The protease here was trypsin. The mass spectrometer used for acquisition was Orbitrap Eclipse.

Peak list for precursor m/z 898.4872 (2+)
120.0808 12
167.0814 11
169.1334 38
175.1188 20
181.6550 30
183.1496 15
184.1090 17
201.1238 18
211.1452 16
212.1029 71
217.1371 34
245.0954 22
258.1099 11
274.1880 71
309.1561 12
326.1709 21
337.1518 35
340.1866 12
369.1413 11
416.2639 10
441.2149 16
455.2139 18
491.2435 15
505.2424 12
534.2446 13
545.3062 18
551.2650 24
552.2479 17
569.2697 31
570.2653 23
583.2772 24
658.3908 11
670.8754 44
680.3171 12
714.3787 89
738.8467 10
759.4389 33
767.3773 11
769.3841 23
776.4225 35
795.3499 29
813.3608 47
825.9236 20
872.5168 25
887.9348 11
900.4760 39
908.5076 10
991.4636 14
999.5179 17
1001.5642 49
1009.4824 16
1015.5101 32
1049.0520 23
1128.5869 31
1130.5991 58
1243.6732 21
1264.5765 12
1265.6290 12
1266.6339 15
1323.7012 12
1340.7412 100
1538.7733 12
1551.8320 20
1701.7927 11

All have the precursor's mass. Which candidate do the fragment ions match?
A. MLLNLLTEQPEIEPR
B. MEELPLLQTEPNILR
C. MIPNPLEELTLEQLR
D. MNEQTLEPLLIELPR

Choice C (MIPNPLEELTLEQLR).

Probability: 99%
Ion assignments:
1340.7412	y11
1130.5991	y9
1001.5642	y8
670.8754	y11++
776.4225	y13++
217.1371	a2
759.4389	y6
872.5168	y7
1243.6732	y10
175.1188	y1
1551.8320	y13
545.3062	y4
309.1561	internal-PNP
340.1866	internal-PLE
1323.7012	y11-NH3
658.3908	y5
416.2639	y3
Further peaks fit a co-eluting peptide: QPQSQPM[+15.9949]PVEEQVVSIFLGTGGHLDSVPVEDVR (4+), giving y2 274.1880, b5 569.2697, y6 714.3787, b7 813.3608, y8 900.4760, b9 1009.4824, y9 1015.5101, y10 1128.5869